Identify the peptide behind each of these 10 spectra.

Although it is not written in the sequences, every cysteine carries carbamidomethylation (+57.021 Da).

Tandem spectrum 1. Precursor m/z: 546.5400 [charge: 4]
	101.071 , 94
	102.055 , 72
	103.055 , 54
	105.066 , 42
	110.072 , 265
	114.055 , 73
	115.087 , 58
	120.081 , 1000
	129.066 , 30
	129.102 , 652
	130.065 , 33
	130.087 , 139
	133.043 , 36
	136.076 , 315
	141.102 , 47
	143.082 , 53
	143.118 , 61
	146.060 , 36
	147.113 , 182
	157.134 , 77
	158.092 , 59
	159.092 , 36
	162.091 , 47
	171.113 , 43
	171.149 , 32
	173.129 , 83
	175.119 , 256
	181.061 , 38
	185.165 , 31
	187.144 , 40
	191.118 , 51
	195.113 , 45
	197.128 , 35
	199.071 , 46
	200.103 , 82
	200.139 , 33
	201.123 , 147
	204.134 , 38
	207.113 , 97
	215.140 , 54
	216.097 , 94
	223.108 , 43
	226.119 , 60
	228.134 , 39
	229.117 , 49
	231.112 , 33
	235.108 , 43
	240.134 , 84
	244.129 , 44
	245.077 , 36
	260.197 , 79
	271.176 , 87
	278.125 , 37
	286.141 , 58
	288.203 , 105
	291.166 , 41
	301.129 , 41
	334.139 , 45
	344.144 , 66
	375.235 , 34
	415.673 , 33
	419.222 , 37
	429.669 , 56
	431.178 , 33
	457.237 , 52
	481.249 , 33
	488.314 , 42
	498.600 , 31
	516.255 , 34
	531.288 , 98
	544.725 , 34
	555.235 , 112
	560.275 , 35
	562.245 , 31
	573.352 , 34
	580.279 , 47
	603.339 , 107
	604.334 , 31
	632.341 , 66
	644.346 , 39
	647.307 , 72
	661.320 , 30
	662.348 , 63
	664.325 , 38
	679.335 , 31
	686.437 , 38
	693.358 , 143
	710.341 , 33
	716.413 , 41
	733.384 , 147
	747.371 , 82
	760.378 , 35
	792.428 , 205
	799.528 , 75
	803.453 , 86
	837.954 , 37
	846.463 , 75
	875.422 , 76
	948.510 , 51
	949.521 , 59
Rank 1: FSQFGTVEKAEIIADKQSGK
Probability: 0.90
Competing matches: none
Mass error: +1.8 ppm
Share of listed intensity explained: 33%
Protein: Heterogeneous nuclear ribonucleoprotein A0 (HNRNPA0, Q13151)
Precursor neutral mass: 2182.131 Da
Fragment annotation:
- 147.113: y1
- 204.134: y2
- 291.166: y3
- 419.222: y4
- 662.348: y6
- 733.384: y7
- 846.463: y8
- 235.108: b2
- 129.102: y1-H2O
- 130.087: y1-NH3
- 207.113: a2
- 101.071: imm Q
- 102.055: imm E
- 120.081: imm F

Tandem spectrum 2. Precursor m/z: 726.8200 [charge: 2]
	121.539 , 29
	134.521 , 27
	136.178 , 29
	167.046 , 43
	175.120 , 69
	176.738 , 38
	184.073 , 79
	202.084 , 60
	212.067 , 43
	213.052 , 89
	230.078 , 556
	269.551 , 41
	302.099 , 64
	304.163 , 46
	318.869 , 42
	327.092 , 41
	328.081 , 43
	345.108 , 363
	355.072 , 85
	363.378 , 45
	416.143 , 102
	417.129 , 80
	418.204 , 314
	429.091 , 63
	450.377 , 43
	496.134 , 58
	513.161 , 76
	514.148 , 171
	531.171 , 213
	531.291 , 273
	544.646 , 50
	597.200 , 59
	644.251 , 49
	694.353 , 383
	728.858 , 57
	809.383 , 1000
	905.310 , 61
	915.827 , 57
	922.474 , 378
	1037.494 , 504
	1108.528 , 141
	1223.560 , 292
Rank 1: NDDADIDYINER
Probability: 0.99
Competing matches: none
Mass error: +6.2 ppm
Share of listed intensity explained: 86%
Protein: Pre-mRNA-splicing factor SYF2 (SYF2, O95926)
Precursor neutral mass: 1451.625 Da
Fragment annotation:
- 175.120: y1
- 304.163: y2
- 418.204: y3
- 531.291: y4
- 694.353: y5
- 809.383: y6
- 922.474: y7
- 1037.494: y8
- 1108.528: y9
- 1223.560: y10
- 230.078: b2
- 345.108: b3
- 416.143: b4
- 531.171: b5
- 644.251: b6
- 212.067: b2-H2O
- 213.052: b2-NH3
- 327.092: b3-H2O
- 328.081: b3-NH3
- 513.161: b5-H2O
- 514.148: b5-NH3
- 202.084: a2
- 302.099: int(DDA)
- 417.129: int(DDAD)

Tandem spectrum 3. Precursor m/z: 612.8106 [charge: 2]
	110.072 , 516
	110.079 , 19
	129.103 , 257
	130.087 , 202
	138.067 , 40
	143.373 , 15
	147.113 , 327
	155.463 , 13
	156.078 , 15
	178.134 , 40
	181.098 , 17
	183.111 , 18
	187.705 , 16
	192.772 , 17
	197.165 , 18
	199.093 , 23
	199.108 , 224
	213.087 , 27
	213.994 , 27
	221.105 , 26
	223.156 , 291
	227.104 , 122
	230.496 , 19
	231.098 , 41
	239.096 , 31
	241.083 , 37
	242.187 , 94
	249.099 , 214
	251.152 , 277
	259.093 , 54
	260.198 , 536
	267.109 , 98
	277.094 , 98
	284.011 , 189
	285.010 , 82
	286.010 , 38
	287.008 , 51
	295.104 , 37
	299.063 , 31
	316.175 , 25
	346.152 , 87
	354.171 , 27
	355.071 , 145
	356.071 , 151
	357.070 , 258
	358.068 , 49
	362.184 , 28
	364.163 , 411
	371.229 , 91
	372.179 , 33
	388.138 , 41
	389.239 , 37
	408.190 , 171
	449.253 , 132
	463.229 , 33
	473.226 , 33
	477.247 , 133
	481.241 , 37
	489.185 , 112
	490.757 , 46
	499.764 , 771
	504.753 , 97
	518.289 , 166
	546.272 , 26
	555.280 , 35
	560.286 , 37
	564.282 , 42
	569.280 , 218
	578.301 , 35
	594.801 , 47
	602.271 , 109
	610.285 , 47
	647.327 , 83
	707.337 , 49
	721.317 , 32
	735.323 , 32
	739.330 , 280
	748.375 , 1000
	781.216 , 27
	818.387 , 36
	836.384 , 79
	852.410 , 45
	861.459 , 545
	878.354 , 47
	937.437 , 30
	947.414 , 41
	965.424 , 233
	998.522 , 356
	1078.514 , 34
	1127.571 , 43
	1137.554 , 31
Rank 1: PEHITEEELK
Probability: 0.99
Competing matches: none
Mass error: +2.7 ppm
Share of listed intensity explained: 74%
Protein: tRNA methyltransferase 10 homolog C (TRMT10C, Q7L0Y3)
Precursor neutral mass: 1223.607 Da
Fragment annotation:
- 147.113: y1
- 260.198: y2
- 389.239: y3
- 518.289: y4
- 647.327: y5
- 748.375: y6
- 861.459: y7
- 998.522: y8
- 499.764: y8^2
- 1127.571: y9
- 564.282: y9^2
- 227.104: b2
- 364.163: b3
- 477.247: b4
- 578.301: b5
- 707.337: b6
- 354.171: b6^2
- 836.384: b7
- 965.424: b8
- 1078.514: b9
- 129.103: y1-H2O
- 130.087: y1-NH3
- 242.187: y2-H2O
- 371.229: y3-H2O
- 490.757: y8-H2O^2
- 555.280: y9-H2O^2
- 346.152: b3-H2O
- 560.286: b5-H2O
- 947.414: b8-H2O
- 199.108: a2
- 449.253: a4
- 213.087: int(TE-H2O)
- 223.156: int(HI-CO)
- 231.098: int(TE)
- 241.083: int(EE-H2O)
- 249.099: int(EH-H2O)
- 251.152: int(HI)
- 259.093: int(EE)
- 267.109: int(EH)
- 372.179: int(EEL)
- 388.138: int(EEE)
- 473.226: int(ITEE)
- 481.241: int(EHIT)
- 489.185: int(TEEE)
- 110.072: imm H

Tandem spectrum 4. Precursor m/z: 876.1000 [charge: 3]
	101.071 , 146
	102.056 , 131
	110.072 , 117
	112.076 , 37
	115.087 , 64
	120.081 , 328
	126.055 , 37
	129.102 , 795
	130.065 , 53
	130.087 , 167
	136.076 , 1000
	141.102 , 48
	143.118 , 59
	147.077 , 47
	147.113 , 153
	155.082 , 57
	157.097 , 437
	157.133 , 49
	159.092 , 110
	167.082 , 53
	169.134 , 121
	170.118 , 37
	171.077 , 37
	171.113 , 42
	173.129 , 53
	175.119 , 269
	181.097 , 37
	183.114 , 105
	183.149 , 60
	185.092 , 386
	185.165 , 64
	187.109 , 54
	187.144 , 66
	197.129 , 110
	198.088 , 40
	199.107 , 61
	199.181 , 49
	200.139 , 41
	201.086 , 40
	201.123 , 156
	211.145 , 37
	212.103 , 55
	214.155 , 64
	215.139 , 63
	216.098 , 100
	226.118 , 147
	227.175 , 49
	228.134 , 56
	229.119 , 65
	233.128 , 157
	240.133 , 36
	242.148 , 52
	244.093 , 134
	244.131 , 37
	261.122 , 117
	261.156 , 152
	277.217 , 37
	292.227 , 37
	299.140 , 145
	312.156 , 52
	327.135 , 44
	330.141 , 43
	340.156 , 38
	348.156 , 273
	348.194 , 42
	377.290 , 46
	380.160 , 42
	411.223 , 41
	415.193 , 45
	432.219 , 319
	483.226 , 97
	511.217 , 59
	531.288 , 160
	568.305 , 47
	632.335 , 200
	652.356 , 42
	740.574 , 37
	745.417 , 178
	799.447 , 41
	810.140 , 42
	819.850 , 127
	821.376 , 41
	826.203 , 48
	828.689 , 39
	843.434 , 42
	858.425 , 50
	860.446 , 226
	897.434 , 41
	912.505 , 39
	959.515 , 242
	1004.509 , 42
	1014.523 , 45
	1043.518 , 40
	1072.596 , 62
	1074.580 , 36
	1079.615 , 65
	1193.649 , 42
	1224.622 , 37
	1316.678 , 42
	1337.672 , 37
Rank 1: SPYYNTIDDLKDQ(deam)IVDLTVGNNK
Probability: 0.90
Competing matches: SPYYN(deam)TIDDLKDQIVDLTVGNNK 0.05
Mass error: -1.1 ppm
Share of listed intensity explained: 61%
Protein: Keratin, type I cytoskeletal 9 (KRT9, P35527)
Precursor neutral mass: 2625.278 Da
Fragment annotation, assuming the first:
- 147.113: y1
- 261.156: y2
- 432.219: y4
- 531.288: y5
- 632.335: y6
- 745.417: y7
- 860.446: y8
- 959.515: y9
- 1072.596: y10
- 1316.678: y12
- 185.092: b2
- 348.156: b3
- 511.217: b4
- 129.102: y1-H2O
- 130.087: y1-NH3
- 244.131: y2-NH3
- 415.193: y4-NH3
- 167.082: b2-H2O
- 330.141: b3-H2O
- 821.376: b7-H2O
- 157.097: a2
- 483.226: a4
- 173.129: int(TV-CO)
- 183.114: int(TV-H2O)
- 187.144: int(TI-CO)
- 197.129: int(TI-H2O)
- 198.088: int(NT-H2O)
- 201.123: int(TV)
- 215.139: int(TI)
- 216.098: int(NT)
- 229.119: int(ID)
- 233.128: int(PY-CO)
- 261.122: int(PY)
- 299.140: int(YY-CO)
- 327.135: int(YY)
- 136.076: imm Y

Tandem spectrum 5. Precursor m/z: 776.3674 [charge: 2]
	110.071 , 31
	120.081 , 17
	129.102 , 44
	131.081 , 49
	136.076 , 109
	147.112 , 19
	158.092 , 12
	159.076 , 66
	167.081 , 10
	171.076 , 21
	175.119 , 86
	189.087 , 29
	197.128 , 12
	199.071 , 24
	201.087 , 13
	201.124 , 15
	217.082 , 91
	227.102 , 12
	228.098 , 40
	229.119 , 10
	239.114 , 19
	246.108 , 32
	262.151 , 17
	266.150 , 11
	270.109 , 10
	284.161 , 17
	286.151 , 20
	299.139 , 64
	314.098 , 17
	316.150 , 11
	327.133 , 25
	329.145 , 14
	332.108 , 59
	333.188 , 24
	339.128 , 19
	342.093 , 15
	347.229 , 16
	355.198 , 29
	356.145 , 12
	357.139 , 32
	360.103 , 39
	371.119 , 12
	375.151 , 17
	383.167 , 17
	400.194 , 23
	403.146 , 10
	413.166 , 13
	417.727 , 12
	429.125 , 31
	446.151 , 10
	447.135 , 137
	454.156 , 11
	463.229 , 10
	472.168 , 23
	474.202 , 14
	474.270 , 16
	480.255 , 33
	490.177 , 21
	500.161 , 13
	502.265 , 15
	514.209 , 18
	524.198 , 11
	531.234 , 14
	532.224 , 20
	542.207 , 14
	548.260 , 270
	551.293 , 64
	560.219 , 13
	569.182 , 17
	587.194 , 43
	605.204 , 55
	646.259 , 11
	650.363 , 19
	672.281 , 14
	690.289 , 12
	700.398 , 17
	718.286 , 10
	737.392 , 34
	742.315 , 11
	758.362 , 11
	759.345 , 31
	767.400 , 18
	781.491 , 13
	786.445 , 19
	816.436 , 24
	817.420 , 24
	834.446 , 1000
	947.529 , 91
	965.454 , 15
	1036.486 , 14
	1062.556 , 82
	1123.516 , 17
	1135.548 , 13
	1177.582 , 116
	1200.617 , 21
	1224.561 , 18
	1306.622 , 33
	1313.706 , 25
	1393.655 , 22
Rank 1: SASEDDIPSVAFASR
Probability: 0.99
Competing matches: none
Mass error: -0.7 ppm
Share of listed intensity explained: 68%
Protein: DDB1- and CUL4-associated factor 4-like protein 1 (DCAF4L1, Q3SXM0)
Precursor neutral mass: 1550.720 Da
Fragment annotation:
- 175.119: y1
- 262.151: y2
- 333.188: y3
- 480.255: y4
- 551.293: y5
- 650.363: y6
- 737.392: y7
- 834.446: y8
- 417.727: y8^2
- 947.529: y9
- 474.270: y9^2
- 1062.556: y10
- 1177.582: y11
- 1306.622: y12
- 1393.655: y13
- 159.076: b2
- 246.108: b3
- 375.151: b4
- 490.177: b5
- 605.204: b6
- 718.286: b7
- 158.092: y1-NH3
- 463.229: y4-NH3
- 816.436: y8-H2O
- 817.420: y8-NH3
- 228.098: b3-H2O
- 357.139: b4-H2O
- 472.168: b5-H2O
- 587.194: b6-H2O
- 131.081: a2
- 690.289: a7
- 189.087: int(SE-CO)
- 199.071: int(SE-H2O)
- 201.124: int(DI-CO)
- 217.082: int(SE)
- 229.119: int(DI)
- 266.150: int(PSV-H2O)
- 284.161: int(PSV)
- 314.098: int(SED-H2O)
- 332.108: int(SED)
- 342.093: int(EDD-H2O)
- 355.198: int(PSVA)
- 360.103: int(EDD)
- 403.146: int(ASED)
- 447.135: int(SEDD)
- 502.265: int(PSVAF)
- 120.081: imm F

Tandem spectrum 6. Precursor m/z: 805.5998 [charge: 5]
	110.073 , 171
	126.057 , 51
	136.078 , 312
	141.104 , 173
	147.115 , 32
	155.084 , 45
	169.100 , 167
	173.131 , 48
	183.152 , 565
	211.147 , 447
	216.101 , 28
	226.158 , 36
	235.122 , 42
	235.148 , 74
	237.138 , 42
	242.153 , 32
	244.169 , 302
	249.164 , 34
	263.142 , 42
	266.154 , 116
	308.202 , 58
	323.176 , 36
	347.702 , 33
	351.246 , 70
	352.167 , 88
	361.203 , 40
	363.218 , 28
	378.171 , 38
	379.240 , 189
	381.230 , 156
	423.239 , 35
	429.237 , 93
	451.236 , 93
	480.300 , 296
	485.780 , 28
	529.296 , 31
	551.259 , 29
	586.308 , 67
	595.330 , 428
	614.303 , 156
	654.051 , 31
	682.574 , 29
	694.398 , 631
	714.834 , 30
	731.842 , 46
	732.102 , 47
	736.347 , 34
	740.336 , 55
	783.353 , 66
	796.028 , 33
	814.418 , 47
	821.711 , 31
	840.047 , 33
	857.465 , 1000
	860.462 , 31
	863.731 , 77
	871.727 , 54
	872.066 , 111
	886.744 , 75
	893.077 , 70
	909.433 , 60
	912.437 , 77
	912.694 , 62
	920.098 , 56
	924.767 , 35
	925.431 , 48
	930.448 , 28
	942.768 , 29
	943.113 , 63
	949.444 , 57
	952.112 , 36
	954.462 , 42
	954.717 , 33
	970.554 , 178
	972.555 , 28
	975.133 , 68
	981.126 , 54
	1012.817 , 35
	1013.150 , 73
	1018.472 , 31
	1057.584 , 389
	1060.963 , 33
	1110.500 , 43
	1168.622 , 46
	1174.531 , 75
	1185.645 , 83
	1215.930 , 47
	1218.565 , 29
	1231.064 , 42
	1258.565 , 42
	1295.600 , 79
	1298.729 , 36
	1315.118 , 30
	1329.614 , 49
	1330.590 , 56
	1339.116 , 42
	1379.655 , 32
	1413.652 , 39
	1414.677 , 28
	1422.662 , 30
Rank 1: (carb)-LGDETRLPPAPGPGESSHSICPAQVELQSLYVDVHPK
Probability: 0.90
Competing matches: none
Mass error: -4.2 ppm
Share of listed intensity explained: 68%
Protein: Fc receptor-like protein 4 (FCRL4, Q96PJ5)
Precursor neutral mass: 4022.963 Da
Fragment annotation:
- 147.115: y1
- 244.169: y2
- 381.230: y3
- 480.300: y4
- 595.330: y5
- 694.398: y6
- 347.702: y6^2
- 857.465: y7
- 429.237: y7^2
- 970.554: y8
- 485.780: y8^2
- 1057.584: y9
- 529.296: y9^2
- 1185.645: y10
- 1298.729: y11
- 226.158: y2-H2O
- 363.218: y3-H2O
- 1168.622: y10-NH3
- 141.104: int(PA-CO)
- 155.084: int(PG)
- 169.100: int(PA)
- 183.152: int(LP-CO)
- 211.147: int(LP)
- 216.101: int(QS)
- 235.122: int(HP)
- 235.148: int(YV-CO)
- 237.138: int(VH)
- 242.153: int(LQ)
- 263.142: int(YV)
- 266.154: int(PPA)
- 308.202: int(LPP)
- 323.176: int(PAPG)
- 352.167: int(DVH)
- 378.171: int(YVD)
- 379.240: int(LPPA)
- 451.236: int(VDVH)
- 110.073: imm H
- 136.078: imm Y

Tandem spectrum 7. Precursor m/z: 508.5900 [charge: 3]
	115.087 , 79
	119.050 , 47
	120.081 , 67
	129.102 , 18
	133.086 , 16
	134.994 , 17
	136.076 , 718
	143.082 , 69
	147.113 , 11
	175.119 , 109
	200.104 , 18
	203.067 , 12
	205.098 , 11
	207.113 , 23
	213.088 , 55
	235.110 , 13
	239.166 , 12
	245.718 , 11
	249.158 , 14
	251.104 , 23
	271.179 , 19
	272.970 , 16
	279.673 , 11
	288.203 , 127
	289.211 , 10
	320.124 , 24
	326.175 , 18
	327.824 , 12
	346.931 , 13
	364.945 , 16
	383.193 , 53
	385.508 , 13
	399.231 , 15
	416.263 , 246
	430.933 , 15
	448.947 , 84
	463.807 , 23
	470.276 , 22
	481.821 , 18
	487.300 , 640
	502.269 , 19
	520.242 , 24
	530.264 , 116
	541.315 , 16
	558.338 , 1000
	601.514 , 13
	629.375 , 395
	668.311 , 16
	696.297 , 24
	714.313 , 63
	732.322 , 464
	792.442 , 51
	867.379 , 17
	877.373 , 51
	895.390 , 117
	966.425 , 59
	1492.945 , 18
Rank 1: PDLGFSDYAAAQLR
Probability: 0.99
Competing matches: none
Mass error: +4.3 ppm
Share of listed intensity explained: 90%
Protein: Pre-mRNA-splicing factor SYF2 (SYF2, O95926)
Precursor neutral mass: 1522.748 Da
Fragment annotation:
- 175.119: y1
- 288.203: y2
- 416.263: y3
- 487.300: y4
- 558.338: y5
- 279.673: y5^2
- 629.375: y6
- 792.442: y7
- 213.088: b2
- 326.175: b3
- 383.193: b4
- 530.264: b5
- 732.322: b7
- 895.390: b8
- 966.425: b9
- 271.179: y2-NH3
- 470.276: y4-NH3
- 541.315: y5-NH3
- 714.313: b7-H2O
- 877.373: b8-H2O
- 502.269: a5
- 115.087: int(AA-CO)
- 143.082: int(AA)
- 200.104: int(AQ)
- 203.067: int(SD)
- 205.098: int(GF)
- 207.113: int(FS-CO)
- 235.110: int(FS)
- 120.081: imm F
- 136.076: imm Y

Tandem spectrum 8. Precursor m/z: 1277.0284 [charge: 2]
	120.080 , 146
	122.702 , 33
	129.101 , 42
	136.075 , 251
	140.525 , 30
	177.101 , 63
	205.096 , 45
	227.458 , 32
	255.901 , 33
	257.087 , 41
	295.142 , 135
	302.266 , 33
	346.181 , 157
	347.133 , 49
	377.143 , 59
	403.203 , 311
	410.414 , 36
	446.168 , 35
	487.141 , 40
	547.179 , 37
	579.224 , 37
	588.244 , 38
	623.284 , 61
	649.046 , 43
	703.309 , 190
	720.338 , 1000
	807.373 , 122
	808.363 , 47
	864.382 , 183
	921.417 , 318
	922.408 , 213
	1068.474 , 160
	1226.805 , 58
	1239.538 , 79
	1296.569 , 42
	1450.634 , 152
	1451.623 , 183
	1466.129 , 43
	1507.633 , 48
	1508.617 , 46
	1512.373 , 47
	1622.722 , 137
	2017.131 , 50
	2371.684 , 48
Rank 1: GFGDGYN(deam)GYGGGPGGGNFGGSPGYGGGRG
Probability: 0.85
Competing matches: none
Mass error: +1.8 ppm
Share of listed intensity explained: 68%
Protein: Heterogeneous nuclear ribonucleoproteins A2/B1 (HNRNPA2B1, P22626)
Precursor neutral mass: 2552.042 Da
Fragment annotation:
- 346.181: y4
- 403.203: y5
- 623.284: y7
- 720.338: y8
- 807.373: y9
- 864.382: y10
- 921.417: y11
- 1068.474: y12
- 1239.538: y14
- 1296.569: y15
- 1450.634: y17
- 205.096: b2
- 377.143: b4
- 703.309: y8-NH3
- 579.224: b6-H2O
- 177.101: a2
- 120.080: imm F
- 136.075: imm Y

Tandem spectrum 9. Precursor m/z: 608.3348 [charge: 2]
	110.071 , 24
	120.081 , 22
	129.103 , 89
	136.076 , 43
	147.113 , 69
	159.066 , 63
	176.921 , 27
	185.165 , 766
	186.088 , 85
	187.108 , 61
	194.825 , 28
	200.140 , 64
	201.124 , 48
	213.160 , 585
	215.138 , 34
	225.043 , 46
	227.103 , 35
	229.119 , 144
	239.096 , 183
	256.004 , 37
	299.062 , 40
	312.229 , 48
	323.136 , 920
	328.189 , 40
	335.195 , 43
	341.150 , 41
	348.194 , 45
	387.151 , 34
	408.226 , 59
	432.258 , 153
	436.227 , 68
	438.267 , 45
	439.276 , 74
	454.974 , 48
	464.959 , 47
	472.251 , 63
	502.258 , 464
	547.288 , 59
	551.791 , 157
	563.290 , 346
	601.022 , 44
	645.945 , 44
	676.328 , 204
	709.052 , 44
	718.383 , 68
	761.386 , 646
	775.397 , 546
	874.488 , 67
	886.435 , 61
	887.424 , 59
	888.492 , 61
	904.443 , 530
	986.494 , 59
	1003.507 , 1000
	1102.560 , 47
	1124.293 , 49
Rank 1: IVVEVEDREK
Probability: 0.99
Competing matches: none
Mass error: +3.6 ppm
Share of listed intensity explained: 57%
Protein: Translational activator of cytochrome c oxidase 1 (TACO1, Q9BSH4)
Precursor neutral mass: 1214.655 Da
Fragment annotation:
- 147.113: y1
- 432.258: y3
- 547.288: y4
- 676.328: y5
- 775.397: y6
- 904.443: y7
- 1003.507: y8
- 502.258: y8^2
- 551.791: y9^2
- 213.160: b2
- 312.229: b3
- 129.103: y1-H2O
- 886.435: y7-H2O
- 185.165: a2
- 201.124: int(VE-CO)
- 229.119: int(VE)
- 328.189: int(VVE)

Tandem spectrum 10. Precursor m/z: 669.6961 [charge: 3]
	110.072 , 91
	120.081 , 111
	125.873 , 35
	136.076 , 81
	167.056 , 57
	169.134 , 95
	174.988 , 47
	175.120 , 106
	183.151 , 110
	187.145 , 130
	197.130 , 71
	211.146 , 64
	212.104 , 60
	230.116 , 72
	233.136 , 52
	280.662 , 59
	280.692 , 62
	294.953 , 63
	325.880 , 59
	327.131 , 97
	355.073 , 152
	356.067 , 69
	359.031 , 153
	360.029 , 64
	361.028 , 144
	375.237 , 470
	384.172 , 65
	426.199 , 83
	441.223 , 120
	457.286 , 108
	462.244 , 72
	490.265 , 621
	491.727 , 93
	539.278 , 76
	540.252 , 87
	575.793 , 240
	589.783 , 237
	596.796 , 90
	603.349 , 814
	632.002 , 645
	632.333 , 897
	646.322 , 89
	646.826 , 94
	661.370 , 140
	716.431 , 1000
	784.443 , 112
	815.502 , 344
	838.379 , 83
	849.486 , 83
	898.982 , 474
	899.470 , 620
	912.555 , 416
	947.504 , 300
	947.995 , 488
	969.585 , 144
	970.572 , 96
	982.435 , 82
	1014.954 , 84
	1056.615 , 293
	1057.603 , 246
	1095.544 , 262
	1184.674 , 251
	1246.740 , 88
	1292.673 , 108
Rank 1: LPNDVFHGASGPVILDISR
Probability: 0.99
Competing matches: none
Mass error: +4.0 ppm
Share of listed intensity explained: 66%
Protein: Follicle-stimulating hormone receptor (FSHR, P23945)
Precursor neutral mass: 2006.066 Da
Fragment annotation:
- 175.120: y1
- 375.237: y3
- 490.265: y4
- 603.349: y5
- 716.431: y6
- 815.502: y7
- 912.555: y8
- 969.585: y9
- 1056.615: y10
- 1184.674: y12
- 661.370: y13^2
- 784.443: y15^2
- 898.982: y17^2
- 947.504: y18^2
- 632.002: y18^3
- 211.146: b2
- 539.278: b5
- 1095.544: b11
- 596.796: b12^2
- 646.322: b13^2
- 183.151: a2
- 169.134: int(PV-CO)
- 197.130: int(PV)
- 212.104: int(PN)
- 327.131: int(PND)
- 426.199: int(PNDV)
- 110.072: imm H
- 120.081: imm F
- 632.333: y18^3+i
- 646.826: b13^2+i

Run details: The sample was sourced from Homo sapiens. Tandem mass spectra were obtained by HCD.